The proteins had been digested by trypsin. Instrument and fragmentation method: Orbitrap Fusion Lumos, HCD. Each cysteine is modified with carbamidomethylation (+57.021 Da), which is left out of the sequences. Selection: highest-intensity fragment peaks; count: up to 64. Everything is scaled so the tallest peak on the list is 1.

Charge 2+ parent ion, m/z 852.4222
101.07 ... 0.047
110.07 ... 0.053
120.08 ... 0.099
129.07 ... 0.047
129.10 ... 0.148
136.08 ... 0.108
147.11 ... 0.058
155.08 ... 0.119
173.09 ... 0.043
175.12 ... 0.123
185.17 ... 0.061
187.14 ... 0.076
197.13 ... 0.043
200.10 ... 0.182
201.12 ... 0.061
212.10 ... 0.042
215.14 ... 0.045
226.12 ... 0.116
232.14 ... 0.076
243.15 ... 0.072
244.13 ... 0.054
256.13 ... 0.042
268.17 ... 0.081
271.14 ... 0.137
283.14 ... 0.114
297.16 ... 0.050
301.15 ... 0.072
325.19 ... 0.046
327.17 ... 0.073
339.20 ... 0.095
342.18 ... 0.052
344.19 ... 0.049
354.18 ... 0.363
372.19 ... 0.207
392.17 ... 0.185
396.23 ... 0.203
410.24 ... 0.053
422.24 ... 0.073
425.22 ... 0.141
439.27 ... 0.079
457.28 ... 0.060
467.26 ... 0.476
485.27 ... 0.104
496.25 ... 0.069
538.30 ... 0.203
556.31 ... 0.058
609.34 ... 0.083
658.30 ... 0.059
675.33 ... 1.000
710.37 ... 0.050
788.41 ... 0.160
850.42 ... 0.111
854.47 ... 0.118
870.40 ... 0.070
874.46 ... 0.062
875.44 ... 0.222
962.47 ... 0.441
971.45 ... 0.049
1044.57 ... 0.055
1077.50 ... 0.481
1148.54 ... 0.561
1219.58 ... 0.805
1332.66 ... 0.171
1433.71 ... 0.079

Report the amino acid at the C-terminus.
Residue: arginine (R).

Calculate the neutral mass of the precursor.
1702.830 Da. Working: subtract the proton mass 1.00728 from the m/z, then multiply by 2.

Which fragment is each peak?
101.07 = a2; 129.07 = b2; 155.08 = internal-AT-H2O; 173.09 = internal-AT; 175.12 = y1; 187.14 = internal-TI-CO; 197.13 = internal-TI-H2O; 200.10 = b3; 201.12 = internal-SL; 215.14 = internal-TI; 226.12 = internal-AAT-H2O; 232.14 = y2; 243.15 = a4; 244.13 = internal-AAT; 271.14 = b4; 344.19 = a5; 354.18 = b5-H2O; 372.19 = b5; 392.17 = y3; 457.28 = a6; 467.26 = b6-H2O; 485.27 = b6; 538.30 = b7-H2O; 556.31 = b7; 609.34 = b8-H2O; 658.30 = y6-NH3; 675.33 = y6; 788.41 = y7; 875.44 = y8; 962.47 = y9; 1077.50 = y10; 1148.54 = y11; 1219.58 = y12; 1332.66 = y13; 1433.71 = y14

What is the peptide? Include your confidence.
1. GAAATIAADSSLPSVCGR, high

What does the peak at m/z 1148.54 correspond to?
That's y11 at m/z 1148.54, in other words the last 11 residues (ADSSLPSVCGR), charge 1+.

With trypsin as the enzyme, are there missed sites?
Zero.

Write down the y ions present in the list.
y1, y2, y3, y6, y7, y8, y9, y10, y11, y12, y13 and y14.

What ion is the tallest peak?
For m/z 675.33, the assignment is y6: the last 6 residues (PSVCGR), charge 1+.